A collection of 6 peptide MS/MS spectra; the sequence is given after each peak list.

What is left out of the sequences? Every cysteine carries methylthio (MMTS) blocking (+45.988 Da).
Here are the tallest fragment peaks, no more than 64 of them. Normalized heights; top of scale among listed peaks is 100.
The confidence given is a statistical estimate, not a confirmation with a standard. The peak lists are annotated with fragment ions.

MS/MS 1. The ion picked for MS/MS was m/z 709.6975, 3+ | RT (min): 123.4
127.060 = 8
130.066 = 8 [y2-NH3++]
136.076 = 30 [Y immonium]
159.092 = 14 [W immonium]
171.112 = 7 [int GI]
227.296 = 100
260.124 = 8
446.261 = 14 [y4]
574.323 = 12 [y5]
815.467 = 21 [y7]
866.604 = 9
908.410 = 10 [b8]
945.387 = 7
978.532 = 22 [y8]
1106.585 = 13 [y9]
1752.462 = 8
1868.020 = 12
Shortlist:
1. WTTAGYDLIQYLQQGIEK [probable]
Molecular formula: C98H147N23O30 | Bond coverage: 6 of 17 | Residues the ladder does not order: W1-L8, L12-Q13, G15-K18

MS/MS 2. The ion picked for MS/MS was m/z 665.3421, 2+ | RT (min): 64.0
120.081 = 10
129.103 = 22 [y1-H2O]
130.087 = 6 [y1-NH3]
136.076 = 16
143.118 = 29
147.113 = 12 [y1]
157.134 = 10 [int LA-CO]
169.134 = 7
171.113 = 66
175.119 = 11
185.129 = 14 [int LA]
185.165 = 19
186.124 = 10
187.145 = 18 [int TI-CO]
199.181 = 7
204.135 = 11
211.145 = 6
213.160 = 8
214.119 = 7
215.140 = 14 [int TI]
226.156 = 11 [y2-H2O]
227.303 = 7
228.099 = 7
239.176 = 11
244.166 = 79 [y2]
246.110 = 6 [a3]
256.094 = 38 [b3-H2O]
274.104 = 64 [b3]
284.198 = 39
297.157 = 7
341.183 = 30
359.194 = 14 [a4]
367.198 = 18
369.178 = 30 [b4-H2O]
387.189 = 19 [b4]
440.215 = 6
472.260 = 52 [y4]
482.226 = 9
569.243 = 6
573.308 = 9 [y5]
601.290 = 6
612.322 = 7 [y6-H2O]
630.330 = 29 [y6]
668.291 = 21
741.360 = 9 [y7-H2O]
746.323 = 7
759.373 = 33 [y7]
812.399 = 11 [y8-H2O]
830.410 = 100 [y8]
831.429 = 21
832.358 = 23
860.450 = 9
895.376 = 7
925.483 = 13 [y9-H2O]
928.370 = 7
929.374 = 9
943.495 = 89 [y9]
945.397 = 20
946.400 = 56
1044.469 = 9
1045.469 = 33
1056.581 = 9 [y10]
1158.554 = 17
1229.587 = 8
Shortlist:
1. GDTILAEGTPMPK [confident]
Molecular formula: C57H96N14O20S | Bond coverage: 9 of 12 | Residues the ladder does not order: G1-T3, P10-M11

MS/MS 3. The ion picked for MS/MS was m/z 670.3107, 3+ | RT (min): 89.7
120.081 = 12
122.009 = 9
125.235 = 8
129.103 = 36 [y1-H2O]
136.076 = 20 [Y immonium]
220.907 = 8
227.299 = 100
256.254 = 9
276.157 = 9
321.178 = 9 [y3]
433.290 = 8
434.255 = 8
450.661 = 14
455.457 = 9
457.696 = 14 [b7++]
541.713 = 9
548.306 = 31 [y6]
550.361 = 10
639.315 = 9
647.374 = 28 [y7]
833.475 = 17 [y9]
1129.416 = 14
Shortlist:
1. YPQWSHDCISVVGGISSK [probable]
Molecular formula: C88H133N23O27S2 | Bond coverage: 5 of 17 | Residues the ladder does not order: Y1-D7, C8-I9, S10-V11, G13-I15, S16-K18

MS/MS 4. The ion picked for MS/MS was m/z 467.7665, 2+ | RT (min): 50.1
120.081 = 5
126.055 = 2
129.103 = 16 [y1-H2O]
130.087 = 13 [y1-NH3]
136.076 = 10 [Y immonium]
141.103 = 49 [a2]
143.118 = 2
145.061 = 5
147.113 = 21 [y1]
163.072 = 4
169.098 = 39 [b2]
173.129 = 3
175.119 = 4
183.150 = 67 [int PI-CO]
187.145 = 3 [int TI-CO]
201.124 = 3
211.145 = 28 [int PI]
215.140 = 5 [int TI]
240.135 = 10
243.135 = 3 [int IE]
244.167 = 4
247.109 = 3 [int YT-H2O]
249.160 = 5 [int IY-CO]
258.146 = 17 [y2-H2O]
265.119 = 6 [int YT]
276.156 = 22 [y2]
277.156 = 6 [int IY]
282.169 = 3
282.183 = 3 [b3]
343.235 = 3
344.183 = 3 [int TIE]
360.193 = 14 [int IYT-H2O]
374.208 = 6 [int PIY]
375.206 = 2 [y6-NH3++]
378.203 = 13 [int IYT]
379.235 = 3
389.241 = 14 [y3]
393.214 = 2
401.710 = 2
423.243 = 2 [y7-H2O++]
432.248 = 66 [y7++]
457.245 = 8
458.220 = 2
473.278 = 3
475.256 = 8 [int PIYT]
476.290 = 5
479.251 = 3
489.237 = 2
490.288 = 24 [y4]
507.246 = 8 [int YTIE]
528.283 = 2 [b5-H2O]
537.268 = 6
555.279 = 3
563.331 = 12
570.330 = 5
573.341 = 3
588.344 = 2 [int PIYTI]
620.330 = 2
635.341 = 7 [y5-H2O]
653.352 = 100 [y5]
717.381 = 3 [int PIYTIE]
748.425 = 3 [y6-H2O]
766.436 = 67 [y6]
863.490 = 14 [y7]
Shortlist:
1. APIYTIEK [confident]
Molecular formula: C44H71N9O13 | Bond coverage: 7 of 7 | Residues the ladder does not order: none

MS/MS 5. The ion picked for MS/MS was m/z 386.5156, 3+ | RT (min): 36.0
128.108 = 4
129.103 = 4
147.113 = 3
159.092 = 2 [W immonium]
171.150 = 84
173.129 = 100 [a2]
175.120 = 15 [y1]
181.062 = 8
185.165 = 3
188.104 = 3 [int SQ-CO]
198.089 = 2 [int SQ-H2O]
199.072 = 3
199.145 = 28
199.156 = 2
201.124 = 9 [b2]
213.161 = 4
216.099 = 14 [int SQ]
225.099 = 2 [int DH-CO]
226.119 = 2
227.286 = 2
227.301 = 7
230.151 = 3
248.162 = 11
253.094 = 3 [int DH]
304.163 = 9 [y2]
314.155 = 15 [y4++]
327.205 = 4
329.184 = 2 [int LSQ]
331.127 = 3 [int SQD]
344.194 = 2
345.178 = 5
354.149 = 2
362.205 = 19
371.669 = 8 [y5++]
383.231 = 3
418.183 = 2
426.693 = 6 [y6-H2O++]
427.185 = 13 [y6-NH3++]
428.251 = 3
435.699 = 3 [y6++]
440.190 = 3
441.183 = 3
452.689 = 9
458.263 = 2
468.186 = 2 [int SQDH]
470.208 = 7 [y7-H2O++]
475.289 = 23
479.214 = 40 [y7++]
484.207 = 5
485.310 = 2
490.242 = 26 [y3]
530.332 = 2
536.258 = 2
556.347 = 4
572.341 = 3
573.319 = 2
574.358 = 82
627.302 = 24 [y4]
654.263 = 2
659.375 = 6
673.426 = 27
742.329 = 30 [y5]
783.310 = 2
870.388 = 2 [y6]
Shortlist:
1. SLSQDHWER [confident]
Molecular formula: C49H72N16O17 | Bond coverage: 7 of 8 | Residues the ladder does not order: S1-L2

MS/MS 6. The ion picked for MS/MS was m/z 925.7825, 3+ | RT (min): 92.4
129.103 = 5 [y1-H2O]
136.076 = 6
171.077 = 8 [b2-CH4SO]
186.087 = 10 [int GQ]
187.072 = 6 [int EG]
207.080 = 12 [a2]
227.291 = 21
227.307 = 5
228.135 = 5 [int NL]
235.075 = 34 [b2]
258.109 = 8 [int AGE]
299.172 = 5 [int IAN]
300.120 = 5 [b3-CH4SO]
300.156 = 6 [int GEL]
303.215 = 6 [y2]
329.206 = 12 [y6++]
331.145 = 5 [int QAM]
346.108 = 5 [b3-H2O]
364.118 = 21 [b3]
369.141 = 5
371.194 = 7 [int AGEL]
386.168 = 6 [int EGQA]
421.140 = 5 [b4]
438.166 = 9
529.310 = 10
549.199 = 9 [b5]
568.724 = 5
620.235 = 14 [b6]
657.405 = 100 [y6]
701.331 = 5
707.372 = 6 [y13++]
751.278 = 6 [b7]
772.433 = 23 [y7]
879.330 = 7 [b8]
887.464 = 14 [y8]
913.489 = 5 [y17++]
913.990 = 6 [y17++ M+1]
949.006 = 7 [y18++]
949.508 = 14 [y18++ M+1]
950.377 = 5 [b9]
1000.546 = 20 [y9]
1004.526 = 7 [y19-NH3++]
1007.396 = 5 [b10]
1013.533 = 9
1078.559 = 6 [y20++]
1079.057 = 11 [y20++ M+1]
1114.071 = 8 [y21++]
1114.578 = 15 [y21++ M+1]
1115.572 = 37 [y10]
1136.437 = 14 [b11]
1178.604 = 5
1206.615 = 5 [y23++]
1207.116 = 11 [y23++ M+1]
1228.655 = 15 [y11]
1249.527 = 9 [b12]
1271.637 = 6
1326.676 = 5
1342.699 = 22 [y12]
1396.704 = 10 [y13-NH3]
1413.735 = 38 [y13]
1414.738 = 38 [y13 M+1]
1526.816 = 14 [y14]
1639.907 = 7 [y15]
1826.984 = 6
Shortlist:
1. M(+15.99)SEGQAMQAGELIANLDLDDPSAVRK [confident]
Molecular formula: C114H191N33O43S2 | Bond coverage: 20 of 25 | Residues the ladder does not order: M1-S2, P21-V24, R25-K26

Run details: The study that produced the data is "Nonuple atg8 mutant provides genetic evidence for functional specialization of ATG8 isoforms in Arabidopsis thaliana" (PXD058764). Sample origin: Arabidopsis thaliana. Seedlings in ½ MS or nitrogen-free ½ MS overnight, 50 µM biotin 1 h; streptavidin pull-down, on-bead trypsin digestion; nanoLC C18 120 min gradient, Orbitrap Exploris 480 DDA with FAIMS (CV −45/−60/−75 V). Sample conditions: strain: Col-0; material: seedlings, 7-day-old; extract: streptavidin pull-down of biotinylated proteins, on-bead trypsin digest. Digestion enzyme: trypsin. The instrument in this experiment was Orbitrap Exploris 480; ions were fragmented by HCD.